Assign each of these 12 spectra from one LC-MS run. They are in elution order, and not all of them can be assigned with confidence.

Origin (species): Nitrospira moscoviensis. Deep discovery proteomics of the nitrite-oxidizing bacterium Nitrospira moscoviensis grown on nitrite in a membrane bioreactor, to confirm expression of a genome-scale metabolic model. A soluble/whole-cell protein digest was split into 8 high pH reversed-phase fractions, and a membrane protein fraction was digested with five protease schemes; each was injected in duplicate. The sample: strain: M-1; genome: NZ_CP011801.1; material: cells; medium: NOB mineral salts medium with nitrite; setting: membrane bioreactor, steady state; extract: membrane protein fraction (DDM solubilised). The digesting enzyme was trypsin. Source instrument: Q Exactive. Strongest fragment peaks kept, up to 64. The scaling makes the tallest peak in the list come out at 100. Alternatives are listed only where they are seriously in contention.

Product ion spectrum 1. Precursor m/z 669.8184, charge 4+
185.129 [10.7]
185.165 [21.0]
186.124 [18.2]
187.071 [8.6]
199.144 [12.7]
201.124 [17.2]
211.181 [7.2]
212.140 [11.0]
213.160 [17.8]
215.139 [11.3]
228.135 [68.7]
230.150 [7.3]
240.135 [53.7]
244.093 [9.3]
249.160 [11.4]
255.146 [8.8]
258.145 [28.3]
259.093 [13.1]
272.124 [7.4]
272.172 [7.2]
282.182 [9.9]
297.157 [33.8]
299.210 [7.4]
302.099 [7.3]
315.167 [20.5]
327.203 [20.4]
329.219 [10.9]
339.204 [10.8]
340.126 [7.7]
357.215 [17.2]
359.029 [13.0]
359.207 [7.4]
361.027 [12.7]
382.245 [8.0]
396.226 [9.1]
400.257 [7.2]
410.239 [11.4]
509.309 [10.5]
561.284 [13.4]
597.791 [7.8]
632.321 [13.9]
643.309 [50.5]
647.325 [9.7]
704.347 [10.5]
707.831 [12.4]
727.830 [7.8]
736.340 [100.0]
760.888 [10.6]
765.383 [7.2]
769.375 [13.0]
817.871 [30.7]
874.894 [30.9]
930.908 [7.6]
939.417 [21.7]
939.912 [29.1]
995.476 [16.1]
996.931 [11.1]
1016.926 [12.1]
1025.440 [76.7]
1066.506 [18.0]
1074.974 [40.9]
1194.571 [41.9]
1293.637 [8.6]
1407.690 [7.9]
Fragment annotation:
  272.17 y2+
  359.21 y3+
  561.28 y5+
  632.32 y6+
  769.38 y7+
  643.31 y12++
  707.83 y13++
  736.34 y14++
  817.87 y15++
  874.89 y16++
  939.42 y17++
  996.93 y18++
  1025.44 y19++
  1074.97 y20++
  228.14 b3+
  315.17 b4+
  255.15 y2-NH3+
  727.83 y14-NH3++
  930.91 y17-NH3++
  1016.93 y19-NH3++
  297.16 b4-H2O+
  410.24 b5-H2O+
  509.31 b6-H2O+
  185.17 internal-IV-CO
  187.07 internal-GE
  199.14 internal-VV
  201.12 internal-SI
  213.16 internal-IV
  240.14 internal-IGS-H2O
  244.09 internal-EN
  258.15 internal-IGS
  272.12 internal-VGD
  302.10 internal-GDE
  357.22 internal-GSIV
  939.91 y17++ isotope
Top hit: GIGSIVVGDENYGEGSSREHAAMSPR selected as M+1 [0.99]
Intensity explained: 71%

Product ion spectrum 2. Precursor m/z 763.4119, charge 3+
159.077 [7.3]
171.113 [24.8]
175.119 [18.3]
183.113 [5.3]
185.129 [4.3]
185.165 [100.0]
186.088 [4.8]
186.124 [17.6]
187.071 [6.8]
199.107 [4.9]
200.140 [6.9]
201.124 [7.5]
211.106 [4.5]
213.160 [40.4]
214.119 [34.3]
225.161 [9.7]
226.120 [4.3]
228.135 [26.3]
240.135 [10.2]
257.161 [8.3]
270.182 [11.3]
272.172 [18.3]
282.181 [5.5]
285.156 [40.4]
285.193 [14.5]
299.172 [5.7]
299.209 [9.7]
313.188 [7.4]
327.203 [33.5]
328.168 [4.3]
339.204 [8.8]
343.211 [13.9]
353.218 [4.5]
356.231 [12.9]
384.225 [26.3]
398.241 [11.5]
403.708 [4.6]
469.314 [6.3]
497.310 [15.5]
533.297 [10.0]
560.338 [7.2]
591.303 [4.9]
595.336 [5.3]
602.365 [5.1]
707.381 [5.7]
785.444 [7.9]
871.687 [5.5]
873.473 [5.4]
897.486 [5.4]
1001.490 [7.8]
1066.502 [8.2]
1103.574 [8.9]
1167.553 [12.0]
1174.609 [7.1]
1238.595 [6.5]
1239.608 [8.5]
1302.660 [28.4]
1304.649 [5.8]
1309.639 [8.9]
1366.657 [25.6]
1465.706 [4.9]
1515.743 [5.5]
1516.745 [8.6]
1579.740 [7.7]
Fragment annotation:
  560.34 y4+
  707.38 y5+
  1066.50 y8+
  1167.55 y9+
  1238.60 y10+
  1309.64 y11+
  1366.66 y12+
  1465.71 y13+
  1579.74 y14+
  213.16 b2+
  270.18 b3+
  327.20 b4+
  497.31 b6+
  285.19 y2-H2O+
  873.47 y7-CH4SO+
  1302.66 y12-CH4SO+
  185.17 a2+
  299.21 a4+
  469.31 a6+
  214.12 internal-VGG
  228.14 internal-GVA
  285.16 internal-GGVA
  299.17 internal-VGAA
  313.19 internal-VGGV
  384.23 internal-INVG
  398.24 internal-AVIN
  1239.61 y10+ isotope
Top hit: IVGGVAVINVGAATETEM[+15.9949]KEK[+27.9949]K [0.75]; else IVGGVAVINVGAATETEM[+15.9949]K[+27.9949]EKK [0.10]
Localization is not certain.

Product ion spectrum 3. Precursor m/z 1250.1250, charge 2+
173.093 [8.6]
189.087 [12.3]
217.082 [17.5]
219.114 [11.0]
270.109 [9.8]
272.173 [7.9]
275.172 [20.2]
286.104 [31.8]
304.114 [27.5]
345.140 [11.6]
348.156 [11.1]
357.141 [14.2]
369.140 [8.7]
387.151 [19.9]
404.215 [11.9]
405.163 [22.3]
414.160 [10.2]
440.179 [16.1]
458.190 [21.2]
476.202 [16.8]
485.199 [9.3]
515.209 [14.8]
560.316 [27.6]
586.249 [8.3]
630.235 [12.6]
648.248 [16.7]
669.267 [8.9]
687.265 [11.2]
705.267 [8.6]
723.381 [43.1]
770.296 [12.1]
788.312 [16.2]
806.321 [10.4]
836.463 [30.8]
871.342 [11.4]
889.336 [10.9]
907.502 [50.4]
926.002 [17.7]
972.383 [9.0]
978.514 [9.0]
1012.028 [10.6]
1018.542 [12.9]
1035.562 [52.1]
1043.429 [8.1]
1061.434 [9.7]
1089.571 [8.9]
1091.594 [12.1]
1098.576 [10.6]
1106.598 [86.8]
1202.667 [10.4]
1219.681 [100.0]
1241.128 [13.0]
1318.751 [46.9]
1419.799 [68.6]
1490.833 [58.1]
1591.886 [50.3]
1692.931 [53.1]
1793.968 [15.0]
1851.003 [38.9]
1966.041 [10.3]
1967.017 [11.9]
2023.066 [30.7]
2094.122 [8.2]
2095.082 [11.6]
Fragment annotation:
  275.17 y3+
  404.22 y4+
  560.32 y5+
  723.38 y6+
  836.46 y7+
  907.50 y8+
  1035.56 y9+
  1106.60 y10+
  1219.68 y11+
  1318.75 y12+
  1419.80 y13+
  1490.83 y14+
  1591.89 y15+
  1692.93 y16+
  1793.97 y17+
  1851.00 y18+
  926.00 y18++
  1966.04 y19+
  2023.07 y20+
  1012.03 y20++
  189.09 b2+
  304.11 b3+
  405.16 b4+
  476.20 b5+
  648.25 b7+
  705.27 b8+
  806.32 b9+
  1018.54 y9-NH3+
  1089.57 y10-NH3+
  1202.67 y11-NH3+
  286.10 b3-H2O+
  387.15 b4-H2O+
  458.19 b5-H2O+
  515.21 b6-H2O+
  630.24 b7-H2O+
  687.27 b8-H2O+
  788.31 b9-H2O+
  1061.43 b12-H2O+
  173.09 internal-TA
  217.08 internal-DT
  345.14 internal-DTAG
Top hit: TSDTAGDGTTTATVLAQAIYREGAK selected as M+1 [0.99]
Intensity explained: 82%

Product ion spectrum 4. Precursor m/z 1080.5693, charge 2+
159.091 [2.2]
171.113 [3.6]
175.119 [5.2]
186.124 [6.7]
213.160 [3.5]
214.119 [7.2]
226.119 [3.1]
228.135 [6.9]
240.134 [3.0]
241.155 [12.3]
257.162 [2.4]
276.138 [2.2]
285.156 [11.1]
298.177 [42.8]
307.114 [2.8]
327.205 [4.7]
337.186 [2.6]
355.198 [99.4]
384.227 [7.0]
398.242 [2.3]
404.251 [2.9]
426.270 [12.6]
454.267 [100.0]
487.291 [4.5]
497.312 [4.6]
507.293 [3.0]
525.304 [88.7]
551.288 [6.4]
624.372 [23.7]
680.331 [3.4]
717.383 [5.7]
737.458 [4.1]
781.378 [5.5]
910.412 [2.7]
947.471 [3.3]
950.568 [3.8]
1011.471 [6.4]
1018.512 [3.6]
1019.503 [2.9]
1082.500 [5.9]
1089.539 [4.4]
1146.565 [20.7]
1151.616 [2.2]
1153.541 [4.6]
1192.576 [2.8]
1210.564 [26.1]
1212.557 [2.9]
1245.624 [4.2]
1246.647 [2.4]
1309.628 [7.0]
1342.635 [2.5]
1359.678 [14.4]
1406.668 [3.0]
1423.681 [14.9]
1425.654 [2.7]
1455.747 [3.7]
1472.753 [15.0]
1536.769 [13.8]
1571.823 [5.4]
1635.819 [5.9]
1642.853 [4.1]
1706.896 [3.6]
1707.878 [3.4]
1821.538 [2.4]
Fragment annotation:
  404.25 y3+
  551.29 y4+
  680.33 y5+
  781.38 y6+
  910.41 y7+
  1011.47 y8+
  1082.50 y9+
  1153.54 y10+
  1210.56 y11+
  1309.63 y12+
  1423.68 y13+
  1536.77 y14+
  1635.82 y15+
  241.16 b2+
  298.18 b3+
  355.20 b4+
  454.27 b5+
  525.30 b6+
  624.37 b7+
  737.46 b8+
  950.57 b10+
  487.29 y4-CH4SO+
  717.38 y6-CH4SO+
  947.47 y8-CH4SO+
  1018.51 y9-CH4SO+
  1089.54 y10-CH4SO+
  1146.57 y11-CH4SO+
  1359.68 y13-CH4SO+
  1472.75 y14-CH4SO+
  1571.82 y15-CH4SO+
  337.19 b4-H2O+
  507.29 b6-H2O+
  213.16 a2+
  327.21 a4+
  426.27 a5+
  497.31 a6+
  171.11 internal-VA
  186.12 internal-NV-CO
  214.12 internal-NV
  228.14 internal-IN
  276.14 internal-M[+15.9949]K
  285.16 internal-GGVA
  384.23 internal-INVG
  398.24 internal-AVIN
Top hit: [+27.9949]-IVGGVAVINVGAATETEM[+15.9949]KEK [0.90]
Intensity explained: 91%

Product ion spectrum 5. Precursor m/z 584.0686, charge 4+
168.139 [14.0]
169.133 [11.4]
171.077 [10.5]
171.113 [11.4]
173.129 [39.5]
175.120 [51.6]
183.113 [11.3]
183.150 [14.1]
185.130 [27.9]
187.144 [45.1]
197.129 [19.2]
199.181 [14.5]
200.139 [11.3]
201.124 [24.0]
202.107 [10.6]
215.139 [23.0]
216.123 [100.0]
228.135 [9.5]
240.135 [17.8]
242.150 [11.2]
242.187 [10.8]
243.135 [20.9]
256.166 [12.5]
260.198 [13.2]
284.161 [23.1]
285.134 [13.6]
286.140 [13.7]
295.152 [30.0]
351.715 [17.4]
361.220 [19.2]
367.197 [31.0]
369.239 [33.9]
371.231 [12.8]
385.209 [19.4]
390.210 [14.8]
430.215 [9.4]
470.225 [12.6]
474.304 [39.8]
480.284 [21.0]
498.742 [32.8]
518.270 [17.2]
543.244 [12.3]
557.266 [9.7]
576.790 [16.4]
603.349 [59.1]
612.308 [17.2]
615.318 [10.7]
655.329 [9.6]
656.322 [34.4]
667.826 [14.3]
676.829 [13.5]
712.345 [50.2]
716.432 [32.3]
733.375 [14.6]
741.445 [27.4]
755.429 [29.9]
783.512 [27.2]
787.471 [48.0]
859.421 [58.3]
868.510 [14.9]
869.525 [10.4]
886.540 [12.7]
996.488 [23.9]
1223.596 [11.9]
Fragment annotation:
  175.12 y1+
  390.21 y3+
  518.27 y4+
  655.33 y5+
  712.35 y6+
  859.42 y7+
  430.22 y7++
  996.49 y8+
  498.74 y8++
  576.79 y10++
  1223.60 y11+
  612.31 y11++
  676.83 y12++
  733.38 y13++
  284.16 b3+
  385.21 b4+
  755.43 b7+
  868.51 b8+
  667.83 y12-H2O++
  367.20 b4-H2O+
  480.28 b5-H2O+
  256.17 a3+
  228.14 internal-AGV
  371.23 internal-IKE
Top hit: [+27.9949]-GVVTIKELLEAGVHFGHQTNR [0.85]; else something unlisted [0.15]
Intensity explained: 36%

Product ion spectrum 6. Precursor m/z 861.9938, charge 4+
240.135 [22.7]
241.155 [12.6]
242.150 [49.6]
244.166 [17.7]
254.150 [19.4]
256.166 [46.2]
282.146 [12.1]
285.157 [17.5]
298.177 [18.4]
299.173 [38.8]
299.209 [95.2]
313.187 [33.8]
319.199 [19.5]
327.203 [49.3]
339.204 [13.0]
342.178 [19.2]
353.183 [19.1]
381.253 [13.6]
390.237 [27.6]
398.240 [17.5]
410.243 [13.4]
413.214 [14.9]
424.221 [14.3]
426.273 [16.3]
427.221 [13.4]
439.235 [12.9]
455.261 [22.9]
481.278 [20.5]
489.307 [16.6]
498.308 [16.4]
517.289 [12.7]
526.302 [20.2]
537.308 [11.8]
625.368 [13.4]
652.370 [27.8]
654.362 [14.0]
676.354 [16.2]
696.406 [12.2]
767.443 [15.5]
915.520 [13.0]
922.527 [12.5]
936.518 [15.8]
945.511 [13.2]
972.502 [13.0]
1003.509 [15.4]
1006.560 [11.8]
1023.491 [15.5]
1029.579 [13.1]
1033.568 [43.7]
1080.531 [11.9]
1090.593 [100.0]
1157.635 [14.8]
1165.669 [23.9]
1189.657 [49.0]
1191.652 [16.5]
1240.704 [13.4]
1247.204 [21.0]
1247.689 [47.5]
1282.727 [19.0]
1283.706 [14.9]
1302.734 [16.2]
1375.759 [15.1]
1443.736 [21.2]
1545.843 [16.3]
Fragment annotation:
  319.20 y3+
  390.24 y4+
  489.31 y5+
  652.37 y6+
  936.52 y9+
  1033.57 y10+
  517.29 y10++
  1090.59 y11+
  1189.66 y12+
  1302.73 y13+
  1545.84 y15+
  922.53 y18++
  1165.67 y23++
  1247.20 y24++
  1282.73 y25++
  327.20 b4+
  455.26 b5+
  526.30 b6+
  625.37 b7+
  696.41 b8+
  767.44 b9+
  299.21 a4+
  498.31 a6+
  242.15 internal-AVA
  254.15 internal-VGP
  256.17 internal-AAL
  285.16 internal-GVQ
  299.17 internal-VQA
  313.19 internal-AVAA
  342.18 internal-GGVQ
  398.24 internal-VQAV
Top hit: LGGVQAVAALAYGTNTIAKVDKIVGPGNIYVATAK selected as M+1 [0.95]
Intensity explained: 63%

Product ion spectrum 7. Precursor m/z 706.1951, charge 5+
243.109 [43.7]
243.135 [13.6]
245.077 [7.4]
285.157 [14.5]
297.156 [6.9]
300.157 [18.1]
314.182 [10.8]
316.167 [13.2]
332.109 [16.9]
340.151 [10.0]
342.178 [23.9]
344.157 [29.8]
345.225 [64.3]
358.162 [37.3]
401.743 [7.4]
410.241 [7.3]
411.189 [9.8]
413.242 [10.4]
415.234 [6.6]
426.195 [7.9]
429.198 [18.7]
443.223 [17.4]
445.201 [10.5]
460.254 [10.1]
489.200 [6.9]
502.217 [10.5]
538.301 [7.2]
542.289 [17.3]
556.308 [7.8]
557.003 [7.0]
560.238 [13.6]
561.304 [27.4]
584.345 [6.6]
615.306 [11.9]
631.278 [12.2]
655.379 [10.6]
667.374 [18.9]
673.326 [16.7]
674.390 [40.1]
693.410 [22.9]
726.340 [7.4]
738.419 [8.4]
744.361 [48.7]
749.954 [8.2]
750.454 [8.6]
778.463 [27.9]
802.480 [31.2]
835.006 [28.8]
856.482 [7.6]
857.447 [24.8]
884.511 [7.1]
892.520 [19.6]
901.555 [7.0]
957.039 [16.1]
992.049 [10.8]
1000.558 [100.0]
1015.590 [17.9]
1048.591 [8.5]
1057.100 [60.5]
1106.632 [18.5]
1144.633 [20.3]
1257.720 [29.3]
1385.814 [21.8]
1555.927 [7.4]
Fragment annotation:
  345.23 y3+
  460.25 y4+
  561.30 y5+
  674.39 y6+
  802.48 y7+
  401.74 y7++
  901.56 y8+
  1015.59 y9+
  1144.63 y10+
  1257.72 y11+
  1385.81 y12+
  693.41 y12++
  749.95 y13++
  1555.93 y14+
  778.46 y14++
  835.01 y15++
  557.00 y15+++
  892.52 y16++
  957.04 y17++
  1000.56 y18++
  667.37 y18+++
  1057.10 y19++
  1106.63 y20++
  316.17 b3+
  560.24 b5+
  673.33 b6+
  744.36 b7+
  857.45 b8+
  443.22 y4-NH3+
  992.05 y18-NH3++
  1048.59 y19-NH3++
  243.11 internal-GGQ
  243.14 internal-LE
  245.08 internal-ED
  285.16 internal-GQV
  300.16 internal-DIA
  332.11 internal-SED
  340.15 internal-LED-H2O
  342.18 internal-GGQV
  344.16 internal-TGGQ
  358.16 internal-LED
  413.24 internal-DIAI
  429.20 internal-EDIA
  489.20 internal-MLED
  750.45 y13++ isotope
Top hit: AMLEDIAILTGGQVISEDLGIKLENVKLTDLGR selected as M+2 [0.98]
Intensity explained: 85%

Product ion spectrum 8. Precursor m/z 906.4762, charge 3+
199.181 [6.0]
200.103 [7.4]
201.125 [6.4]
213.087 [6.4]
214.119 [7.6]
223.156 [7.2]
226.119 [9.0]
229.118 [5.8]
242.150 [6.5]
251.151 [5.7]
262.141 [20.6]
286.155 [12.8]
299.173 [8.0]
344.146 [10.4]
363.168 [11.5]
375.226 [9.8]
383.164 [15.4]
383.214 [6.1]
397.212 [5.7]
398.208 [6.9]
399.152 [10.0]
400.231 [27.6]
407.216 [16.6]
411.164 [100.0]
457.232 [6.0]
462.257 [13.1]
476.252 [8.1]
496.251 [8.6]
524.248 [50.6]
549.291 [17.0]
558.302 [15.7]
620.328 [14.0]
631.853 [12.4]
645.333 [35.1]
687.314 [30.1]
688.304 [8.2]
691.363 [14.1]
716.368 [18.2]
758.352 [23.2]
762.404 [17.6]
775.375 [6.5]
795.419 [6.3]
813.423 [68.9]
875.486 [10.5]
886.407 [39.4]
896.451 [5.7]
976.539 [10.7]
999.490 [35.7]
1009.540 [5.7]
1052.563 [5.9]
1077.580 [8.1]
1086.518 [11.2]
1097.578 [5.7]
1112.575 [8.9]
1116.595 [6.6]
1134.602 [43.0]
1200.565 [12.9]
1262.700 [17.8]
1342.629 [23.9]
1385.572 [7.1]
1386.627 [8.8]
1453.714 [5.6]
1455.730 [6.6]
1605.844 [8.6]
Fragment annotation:
  262.14 y2+
  375.23 y3+
  462.26 y4+
  549.29 y5+
  620.33 y6+
  691.36 y7+
  762.40 y8+
  875.49 y9+
  976.54 y10+
  1077.58 y11+
  1134.60 y12+
  1262.70 y13+
  631.85 y13++
  1605.84 y16+
  1097.58 y21++
  411.16 b4+
  524.25 b5+
  687.31 b6+
  758.35 b7+
  886.41 b8+
  999.49 b9+
  1112.58 b10+
  1342.63 b12+
  1455.73 b13+
  1116.60 y12-H2O+
  496.25 a5+
  200.10 internal-AQ
  201.13 internal-SL
  214.12 internal-AAA
  223.16 internal-HI-CO
  229.12 internal-ID
  242.15 internal-QI
  251.15 internal-HI
  344.15 internal-IDD
  363.17 internal-YAQ
  457.23 internal-IIDD
  476.25 internal-IYAQ
Top hit: [+27.9949]-SSAHIYAQIIDDIKGTTLAAASSLDK [0.80]; else something unlisted [0.20]

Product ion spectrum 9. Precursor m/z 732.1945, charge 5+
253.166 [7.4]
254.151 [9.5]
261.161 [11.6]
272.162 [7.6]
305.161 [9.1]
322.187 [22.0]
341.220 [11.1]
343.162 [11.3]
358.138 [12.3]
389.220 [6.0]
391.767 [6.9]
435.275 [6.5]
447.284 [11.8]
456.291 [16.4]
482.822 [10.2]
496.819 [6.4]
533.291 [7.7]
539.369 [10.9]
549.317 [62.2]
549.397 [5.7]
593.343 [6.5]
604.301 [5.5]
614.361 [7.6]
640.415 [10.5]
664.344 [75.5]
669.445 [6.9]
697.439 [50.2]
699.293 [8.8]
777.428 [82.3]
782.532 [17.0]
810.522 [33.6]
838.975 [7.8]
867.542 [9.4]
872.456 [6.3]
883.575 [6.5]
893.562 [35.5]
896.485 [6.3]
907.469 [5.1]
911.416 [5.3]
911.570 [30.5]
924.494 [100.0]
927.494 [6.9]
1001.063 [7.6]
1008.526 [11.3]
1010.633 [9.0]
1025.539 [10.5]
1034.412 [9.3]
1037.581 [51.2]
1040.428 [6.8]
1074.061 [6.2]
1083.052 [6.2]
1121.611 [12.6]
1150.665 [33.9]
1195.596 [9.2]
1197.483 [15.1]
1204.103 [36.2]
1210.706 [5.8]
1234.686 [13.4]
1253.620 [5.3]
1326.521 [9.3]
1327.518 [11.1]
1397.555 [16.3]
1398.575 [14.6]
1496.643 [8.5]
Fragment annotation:
  322.19 y2+
  435.28 y3+
  549.32 y4+
  664.34 y5+
  777.43 y6+
  389.22 y6++
  924.49 y7+
  1037.58 y8+
  1150.67 y9+
  539.37 b5+
  640.42 b6+
  697.44 b7+
  810.52 b8+
  911.57 b9+
  456.29 b9++
  1010.63 b10+
  1210.71 b12+
  838.98 b15++
  896.49 b16++
  1025.54 b18++
  1204.10 b21++
  305.16 y2-NH3+
  907.47 y7-NH3+
  253.17 b2-NH3+
  893.56 b9-H2O+
  447.28 b9-H2O++
  496.82 b10-H2O++
  1195.60 b21-NH3++
  669.45 a7+
  782.53 a8+
  883.58 a9+
  254.15 internal-GLT-H2O
  261.16 internal-LF
  272.16 internal-GLT
  343.16 internal-QDV
  358.14 internal-NQD
Top hit: LRVGLTGLTVAEYFRDEENQDVLLFIDNIFR selected as M+1 [0.98]
Intensity explained: 77%

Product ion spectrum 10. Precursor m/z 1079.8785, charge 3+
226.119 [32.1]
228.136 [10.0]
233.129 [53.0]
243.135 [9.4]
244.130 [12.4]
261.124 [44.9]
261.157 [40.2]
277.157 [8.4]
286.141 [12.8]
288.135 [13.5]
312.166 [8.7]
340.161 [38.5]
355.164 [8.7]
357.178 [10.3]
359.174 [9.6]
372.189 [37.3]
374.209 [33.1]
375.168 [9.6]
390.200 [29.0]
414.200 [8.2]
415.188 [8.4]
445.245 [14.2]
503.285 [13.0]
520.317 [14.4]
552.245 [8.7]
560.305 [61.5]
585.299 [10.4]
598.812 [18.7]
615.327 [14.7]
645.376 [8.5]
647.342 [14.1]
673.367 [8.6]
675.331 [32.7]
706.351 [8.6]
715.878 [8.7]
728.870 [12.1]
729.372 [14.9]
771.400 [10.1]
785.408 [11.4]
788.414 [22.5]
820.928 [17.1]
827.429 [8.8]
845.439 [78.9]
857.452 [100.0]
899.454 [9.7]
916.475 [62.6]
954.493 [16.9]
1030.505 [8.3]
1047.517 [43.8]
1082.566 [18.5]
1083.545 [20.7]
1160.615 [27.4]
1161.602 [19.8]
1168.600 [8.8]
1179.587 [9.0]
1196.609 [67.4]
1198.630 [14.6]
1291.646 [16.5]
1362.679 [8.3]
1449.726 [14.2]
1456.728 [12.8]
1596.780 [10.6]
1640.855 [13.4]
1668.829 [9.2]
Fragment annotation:
  261.16 y2+
  390.20 y3+
  503.29 y4+
  560.31 y5+
  675.33 y6+
  788.41 y7+
  845.44 y8+
  916.48 y9+
  1047.52 y10+
  1291.65 y12+
  1362.68 y13+
  1596.78 y15+
  243.14 b2+
  645.38 b5+
  857.45 b7+
  1082.57 b10+
  1196.61 b11+
  598.81 b11++
  647.34 b12++
  1456.73 b13+
  728.87 b13++
  785.41 b14++
  1640.86 b15+
  820.93 b15++
  244.13 y2-NH3+
  372.19 y3-H2O+
  827.43 y8-H2O+
  899.45 y9-NH3+
  1179.59 b11-NH3+
  226.12 internal-PGA
  233.13 internal-PY-CO
  261.12 internal-PY
  277.16 internal-YL
  286.14 internal-GLD
  340.16 internal-PGAN
  357.18 internal-IEN
  374.21 internal-PYL
  375.17 internal-NPY
  414.20 internal-GIEN
  445.25 internal-PYLA
  552.25 internal-PDPGAN
  729.37 b13++ isotope
Top hit: IEVRFPDPGANPYLAFSAMLMAGLDGIENK selected as M+1 [0.99]
Intensity explained: 80%

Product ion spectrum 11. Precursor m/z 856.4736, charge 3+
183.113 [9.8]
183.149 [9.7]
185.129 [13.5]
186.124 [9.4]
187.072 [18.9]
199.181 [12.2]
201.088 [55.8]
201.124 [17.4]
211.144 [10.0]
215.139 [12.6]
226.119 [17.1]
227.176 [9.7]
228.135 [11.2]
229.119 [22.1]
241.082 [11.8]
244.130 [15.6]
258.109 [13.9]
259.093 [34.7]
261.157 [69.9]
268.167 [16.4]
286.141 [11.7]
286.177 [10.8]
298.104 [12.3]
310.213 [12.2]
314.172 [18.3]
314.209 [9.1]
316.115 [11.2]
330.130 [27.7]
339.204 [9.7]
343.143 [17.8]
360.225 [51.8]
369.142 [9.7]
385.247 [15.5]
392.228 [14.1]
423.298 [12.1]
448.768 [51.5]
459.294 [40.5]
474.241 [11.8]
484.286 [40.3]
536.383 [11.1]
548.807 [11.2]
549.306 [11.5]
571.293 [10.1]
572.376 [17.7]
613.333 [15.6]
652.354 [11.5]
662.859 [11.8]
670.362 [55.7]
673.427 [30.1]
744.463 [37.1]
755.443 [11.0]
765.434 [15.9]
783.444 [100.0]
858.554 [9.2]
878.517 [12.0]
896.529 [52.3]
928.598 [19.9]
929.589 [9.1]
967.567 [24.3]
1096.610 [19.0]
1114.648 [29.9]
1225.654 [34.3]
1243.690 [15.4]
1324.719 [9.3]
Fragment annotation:
  261.16 y2+
  360.23 y3+
  459.29 y4+
  572.38 y5+
  673.43 y6+
  744.46 y7+
  1114.65 y11+
  1243.69 y12+
  571.29 b5+
  670.36 b6+
  783.44 b7+
  392.23 b7++
  896.53 b8+
  448.77 b8++
  967.57 b9+
  484.29 b9++
  1096.61 b10+
  548.81 b10++
  1225.65 b11+
  613.33 b11++
  1324.72 b12+
  662.86 b12++
  244.13 y2-NH3+
  343.14 b3-H2O+
  652.35 b6-H2O+
  765.43 b7-H2O+
  878.52 b8-H2O+
  183.15 internal-PL-CO
  185.13 internal-IA
  186.12 internal-GK
  187.07 internal-EG
  199.18 internal-II-CO
  201.09 internal-AE
  201.12 internal-EV-CO
  211.14 internal-PL
  215.14 internal-TL
  227.18 internal-II
  229.12 internal-EV
  241.08 internal-EE-H2O
  258.11 internal-GEA
  259.09 internal-EE
  268.17 internal-LAT-H2O
  286.14 internal-VEG
  286.18 internal-LAT
  298.10 internal-EGE-H2O
  310.21 internal-PLV
  314.17 internal-IAE
  314.21 internal-TLV
  316.12 internal-EGE
  330.13 internal-AEE
  385.25 internal-ATLV
  423.30 internal-PLVI
  536.38 internal-PLVII
  549.31 b10++ isotope
Top hit: [+27.9949]-M[+15.9949]GKPLVIIAEEVEGEALATLVVNK [0.40]; else something unlisted [0.60]

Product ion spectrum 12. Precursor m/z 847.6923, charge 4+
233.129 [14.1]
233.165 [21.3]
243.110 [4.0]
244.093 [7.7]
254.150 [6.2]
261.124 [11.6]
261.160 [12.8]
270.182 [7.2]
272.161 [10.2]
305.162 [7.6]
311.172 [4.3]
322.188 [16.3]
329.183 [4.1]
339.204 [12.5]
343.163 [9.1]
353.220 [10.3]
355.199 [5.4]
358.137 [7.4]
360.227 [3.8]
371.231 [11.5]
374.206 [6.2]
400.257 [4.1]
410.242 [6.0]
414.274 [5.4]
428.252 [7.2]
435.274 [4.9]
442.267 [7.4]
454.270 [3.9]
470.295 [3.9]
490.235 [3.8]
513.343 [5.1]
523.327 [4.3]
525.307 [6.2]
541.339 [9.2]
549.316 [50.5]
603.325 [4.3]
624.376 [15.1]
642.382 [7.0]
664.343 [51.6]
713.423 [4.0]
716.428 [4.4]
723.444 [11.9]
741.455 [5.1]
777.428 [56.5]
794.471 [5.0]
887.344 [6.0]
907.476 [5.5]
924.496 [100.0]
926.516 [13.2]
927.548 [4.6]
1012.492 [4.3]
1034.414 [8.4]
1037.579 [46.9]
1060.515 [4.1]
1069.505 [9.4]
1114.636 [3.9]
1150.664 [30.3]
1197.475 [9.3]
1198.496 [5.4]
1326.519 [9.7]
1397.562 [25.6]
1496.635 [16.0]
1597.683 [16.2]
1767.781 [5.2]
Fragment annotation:
  322.19 y2+
  435.27 y3+
  549.32 y4+
  664.34 y5+
  777.43 y6+
  924.50 y7+
  1037.58 y8+
  1150.66 y9+
  270.18 b3+
  371.23 b4+
  428.25 b5+
  541.34 b6+
  642.38 b7+
  741.46 b8+
  1069.51 b19++
  305.16 y2-NH3+
  907.48 y7-NH3+
  353.22 b4-H2O+
  410.24 b5-H2O+
  523.33 b6-H2O+
  624.38 b7-H2O+
  723.44 b8-H2O+
  794.47 b9-H2O+
  400.26 a5+
  513.34 a6+
  233.17 internal-LF-CO
  243.11 internal-NQ
  244.09 internal-EN
  254.15 internal-GLT-H2O
  261.16 internal-LF
  272.16 internal-GLT
  329.18 internal-GLTG
  343.16 internal-QDV
  358.14 internal-NQD
  490.24 internal-FIDN
Top hit: VGLTGLTVAEYFRDEENQDVLLFIDNIFR selected as M+1 [0.95]
Intensity explained: 71%